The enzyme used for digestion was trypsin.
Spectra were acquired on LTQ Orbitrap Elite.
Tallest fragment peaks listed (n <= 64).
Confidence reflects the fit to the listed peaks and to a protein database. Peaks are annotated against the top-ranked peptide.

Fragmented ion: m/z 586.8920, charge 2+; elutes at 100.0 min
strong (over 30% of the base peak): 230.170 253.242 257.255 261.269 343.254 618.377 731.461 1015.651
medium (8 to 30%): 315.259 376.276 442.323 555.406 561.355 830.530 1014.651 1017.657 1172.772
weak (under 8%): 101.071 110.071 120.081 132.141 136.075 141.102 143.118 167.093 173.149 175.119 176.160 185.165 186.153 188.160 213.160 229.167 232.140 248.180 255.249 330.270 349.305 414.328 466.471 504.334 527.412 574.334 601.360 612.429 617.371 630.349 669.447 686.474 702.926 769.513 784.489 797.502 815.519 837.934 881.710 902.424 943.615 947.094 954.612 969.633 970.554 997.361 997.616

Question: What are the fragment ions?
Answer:
230.170 cleaved tag
343.254 b1
731.461 y5
618.377 y4
442.323 b2
830.530 y6
315.259 a1
555.406 b3
376.276 y1
561.355 y3
1172.772 prec
612.429 b4
414.328 a2
797.502 b6
669.447 b5
504.334 y2
527.412 a3
769.513 a6
101.071 immonium Q

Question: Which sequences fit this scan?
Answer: [TMT6plex]-LVLGGQK[TMT6plex]
Certainty: 99%

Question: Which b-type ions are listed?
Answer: b1, b2, b3, b4, b5 and b6.